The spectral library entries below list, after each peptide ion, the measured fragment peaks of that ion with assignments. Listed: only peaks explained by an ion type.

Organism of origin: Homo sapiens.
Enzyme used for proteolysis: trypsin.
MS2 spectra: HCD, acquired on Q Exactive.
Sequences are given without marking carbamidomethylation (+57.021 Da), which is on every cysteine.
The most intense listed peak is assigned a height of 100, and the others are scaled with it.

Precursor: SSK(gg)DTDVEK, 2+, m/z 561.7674
102.056; I=23 = imm(E)
129.103; I=76 = y1-H2O
130.087; I=45 = y1-NH3
147.077; I=44 = a2
147.113; I=79 = y1
175.072; I=30 = b2
258.145; I=46 = y2-H2O
276.156; I=47 = y2
332.110; I=15 = internal-DTD
358.173; I=7 = internal-K(gg)D
375.225; I=43 = y3
399.200; I=21 = b3-H2O
417.210; I=16 = b3
474.737; I=40 = y7 2+
490.251; I=17 = y4
509.245; I=7 = y8-H2O 2+
518.254; I=30 = y8 2+
532.237; I=6 = b4
552.764; I=7 = p-H2O 2+
574.250; I=6 = internal-K(gg)DTD
591.301; I=51 = y5
706.328; I=100 = y6
948.467; I=27 = y7
Match probability: 99%

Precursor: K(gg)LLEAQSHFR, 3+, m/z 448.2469
101.072; I=28 = imm(Q)
102.056; I=26 = imm(E)
110.072; I=100 = imm(H)
120.082; I=26 = imm(F)
175.119; I=52 = y1
230.127; I=19 = y3 2+
273.643; I=15 = y4 2+
322.188; I=48 = y2
328.235; I=16 = a2
329.160; I=17 = y5-NH3 2+
356.232; I=13 = b2
373.191; I=37 = y6 2+
428.707; I=31 = y7-H2O 2+
437.713; I=26 = y7 2+
459.248; I=41 = y3
494.256; I=73 = y8 2+
546.280; I=94 = y4
550.799; I=18 = y9 2+
674.338; I=28 = y5
745.376; I=62 = y6
874.420; I=39 = y7
Match probability: 99%

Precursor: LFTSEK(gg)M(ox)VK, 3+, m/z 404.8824
102.056; I=5 = imm(E)
120.081; I=100 = imm(F)
129.103; I=23 = y1-H2O
130.087; I=14 = y1-NH3
147.113; I=23 = y1
233.165; I=33 = a2
246.181; I=6 = y2
261.160; I=8 = b2
393.218; I=4 = y3
426.220; I=4 = y6 2+
476.745; I=3 = y7 2+
635.359; I=3 = y4
700.401; I=3 = y5-CH4SO
764.404; I=3 = y5
787.434; I=5 = y6-CH4SO
851.431; I=6 = y6
Match probability: 99%